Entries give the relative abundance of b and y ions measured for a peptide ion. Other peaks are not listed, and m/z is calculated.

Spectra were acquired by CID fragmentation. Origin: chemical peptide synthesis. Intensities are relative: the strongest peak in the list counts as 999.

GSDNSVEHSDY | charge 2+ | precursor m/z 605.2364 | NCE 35
182.081 (180) "y1"
260.088 (30) "b3"
297.108 (90) "y2"
374.131 (70) "b4"
384.140 (50) "y3"
413.670 (30) "b8^2"
457.186 (20) "b9^2"
461.163 (110) "b5"
475.696 (40) "y8^2"
514.699 (999) "b10^2"
521.199 (290) "y4"
533.210 (140) "y9^2"
560.231 (120) "b6"
576.726 (40) "y10^2"
650.242 (430) "y5"
689.274 (70) "b7"
749.310 (300) "y6"
826.333 (130) "b8"
836.342 (260) "y7"
913.365 (140) "b9"
950.385 (130) "y8"
1028.392 (699) "b10"
1065.412 (100) "y9"

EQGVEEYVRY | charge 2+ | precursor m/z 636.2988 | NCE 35
182.081 (20) "y1"
258.108 (40) "b2"
338.182 (909) "y2"
414.198 (40) "b4"
429.703 (10) "y6^2"
437.251 (290) "y3"
479.237 (20) "y7^2"
507.748 (50) "y8^2"
543.241 (40) "b5"
545.762 (320) "b9^2"
571.777 (30) "y9^2"
600.314 (480) "y4"
672.284 (30) "b6"
729.357 (470) "y5"
835.347 (30) "b7"
858.399 (999) "y6"
934.415 (70) "b8"
957.468 (30) "y7"
1014.489 (240) "y8"
1090.516 (30) "b9"

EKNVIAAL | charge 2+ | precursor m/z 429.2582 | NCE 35
132.102 (704) "y1"
203.139 (999) "y2"
258.145 (23) "b2"
274.176 (954) "y3"
328.192 (91) "b6^2"
363.711 (409) "b7^2"
364.737 (136) "y7^2"
372.188 (23) "b3"
387.260 (431) "y4"
471.256 (136) "b4"
584.340 (477) "b5"
600.372 (114) "y6"
655.377 (363) "b6"
726.414 (818) "b7"

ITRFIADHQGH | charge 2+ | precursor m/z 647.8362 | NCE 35
213.098 (60) "y2"
341.157 (150) "y3"
371.240 (40) "b3"
389.186 (10) "y7^2"
462.720 (10) "y8^2"
478.216 (679) "y4"
518.309 (80) "b4"
541.791 (220) "b9^2"
570.301 (679) "b10^2"
591.294 (250) "y10^2"
593.243 (180) "y5"
631.393 (380) "b5"
664.280 (150) "y6"
702.430 (150) "b6"
777.364 (20) "y7"
817.457 (999) "b7"
924.432 (120) "y8"
954.516 (370) "b8"
1080.533 (30) "y9"
1082.574 (460) "b9"
1139.596 (370) "b10"

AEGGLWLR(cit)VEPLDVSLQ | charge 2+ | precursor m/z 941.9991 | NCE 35
347.193 (30) "y3"
428.214 (30) "b5"
446.261 (30) "y4"
561.288 (20) "y5"
605.317 (70) "b11^2"
614.293 (20) "b6"
635.356 (30) "y11^2"
674.372 (70) "y6"
719.372 (50) "b13^2"
727.377 (200) "b7"
728.396 (70) "y12^2"
768.906 (140) "b14^2"
771.425 (719) "y7"
813.448 (110) "y14^2"
841.959 (50) "y15^2"
884.462 (100) "b8"
900.467 (999) "y8"
906.481 (80) "y16^2"
983.531 (490) "b9"
999.536 (190) "y9"
1112.573 (579) "b10"
1156.621 (250) "y10"
1269.705 (180) "y11"
1322.710 (50) "b12"
1437.737 (100) "b13"
1455.784 (20) "y12"
1536.806 (160) "b14"
1623.838 (120) "b15"
1736.922 (110) "b16"

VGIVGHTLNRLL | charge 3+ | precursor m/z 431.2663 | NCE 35
157.097 (40) "b2"
270.181 (60) "b3"
282.169 (10) "b6^2"
365.235 (20) "y6^2"
369.250 (30) "b4"
462.275 (150) "y8^2"
511.809 (589) "y9^2"
515.330 (20) "y4"
568.351 (330) "y10^2"
580.849 (20) "b11^2"
596.862 (999) "y11^2"
628.414 (10) "y5"
729.462 (10) "y6"

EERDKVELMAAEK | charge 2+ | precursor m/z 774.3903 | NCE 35
259.092 (20) "b2"
276.155 (30) "y2"
347.193 (110) "y3"
415.194 (60) "b3"
418.230 (120) "y4"
500.259 (30) "b8^2"
530.221 (170) "b4"
549.270 (110) "y5"
565.779 (30) "b9^2"
567.297 (20) "y10^2"
601.298 (60) "b10^2"
636.816 (130) "b11^2"
645.348 (260) "y11^2"
658.315 (40) "b5"
662.354 (110) "y6"
701.338 (240) "b12^2"
709.869 (999) "y12^2"
757.384 (500) "b6"
791.397 (60) "y7"
886.427 (180) "b7"
890.465 (80) "y8"
999.511 (130) "b8"
1018.560 (100) "y9"
1130.551 (180) "b9"
1133.587 (80) "y10"
1201.588 (120) "b10"
1272.625 (240) "b11"
1401.668 (90) "b12"